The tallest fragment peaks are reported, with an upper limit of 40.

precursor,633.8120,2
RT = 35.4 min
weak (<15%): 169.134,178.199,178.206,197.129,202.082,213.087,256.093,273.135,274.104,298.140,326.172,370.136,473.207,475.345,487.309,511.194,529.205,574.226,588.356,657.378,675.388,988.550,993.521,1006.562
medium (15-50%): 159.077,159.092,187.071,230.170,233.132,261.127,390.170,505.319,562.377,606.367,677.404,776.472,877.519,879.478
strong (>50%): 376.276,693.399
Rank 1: DASNWSTEK[TMT6plex]
Probability correct: 99%
Mods: a TMT 6/10/11-plex tag on K9; Explained intensity: 55%; Backbone bonds with an ion: 7 of 8; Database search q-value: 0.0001; Precursor neutral mass: 1265.609 Da
Labelled peaks:
a2 159.08
immonium W 159.09
b2 187.07
internal-SN 202.08
intact tag 230.17
b3-H2O 256.09
b3 274.10
b4-H2O 370.14
y1 376.28
y2-H2O 487.31
y2 505.32
b5 574.23
y3-H2O 588.36
y3 606.37
y4-H2O 675.39
y4 693.40
y5 879.48
y6 993.52

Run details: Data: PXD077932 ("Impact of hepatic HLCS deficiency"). The sample was taken from Mus musculus. The sample: run type: fraction series; material: liver; genotype: Hlcs floxed; time: 24 h fasted; tmt mix: eGFP-injected control and iCre-injected Hlcs liver knockout; fraction: 7. Proteins were subjected to digestion with trypsin. Instrument used: Orbitrap Fusion Lumos. Fragmentation used: HCD.